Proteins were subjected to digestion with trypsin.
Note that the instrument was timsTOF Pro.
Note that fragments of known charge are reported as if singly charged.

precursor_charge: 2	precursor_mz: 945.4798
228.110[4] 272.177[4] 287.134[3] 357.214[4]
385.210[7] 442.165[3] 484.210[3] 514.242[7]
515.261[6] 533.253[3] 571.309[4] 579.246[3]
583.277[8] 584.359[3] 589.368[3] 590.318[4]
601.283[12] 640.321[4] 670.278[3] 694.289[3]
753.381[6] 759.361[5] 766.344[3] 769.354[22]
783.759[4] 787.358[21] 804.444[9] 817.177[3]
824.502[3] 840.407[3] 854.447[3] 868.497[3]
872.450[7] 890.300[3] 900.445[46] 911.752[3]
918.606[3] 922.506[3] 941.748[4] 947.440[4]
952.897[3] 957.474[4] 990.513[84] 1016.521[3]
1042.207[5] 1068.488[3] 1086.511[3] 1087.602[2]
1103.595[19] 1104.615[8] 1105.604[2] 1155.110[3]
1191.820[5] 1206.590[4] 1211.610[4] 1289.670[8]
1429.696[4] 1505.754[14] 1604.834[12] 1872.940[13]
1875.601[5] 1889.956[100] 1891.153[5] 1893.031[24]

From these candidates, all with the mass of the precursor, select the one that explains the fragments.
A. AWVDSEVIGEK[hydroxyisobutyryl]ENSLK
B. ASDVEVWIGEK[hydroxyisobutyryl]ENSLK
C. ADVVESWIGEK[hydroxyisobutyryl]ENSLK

Answer: C

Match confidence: 85%
Runners-up: ADVVESWIGEKENSLK[hydroxyisobutyryl], 5%
Ions assigned for the first candidate:
* 1889.956 = parent
* 990.513 = y(8)
* 900.445 = b(8)
* 769.354 = b(7)-H2O
* 787.358 = b(7)
* 1103.595 = y(9)
* 1505.754 = y(12)
* 601.283 = b(6)
* 1604.834 = y(13)
* 804.444 = y(6)
* 583.277 = b(6)-H2O
* 1289.670 = y(10)
* 872.450 = a(8)
* 514.242 = b(5)
* 385.210 = b(4)
* 753.381 = y(12)++
* 957.474 = b(9)
* 590.318 = y(5)
* 1429.696 = b(12)
* 357.214 = a(4)
* 1068.488 = b(10)-H2O
* 1086.511 = b(10)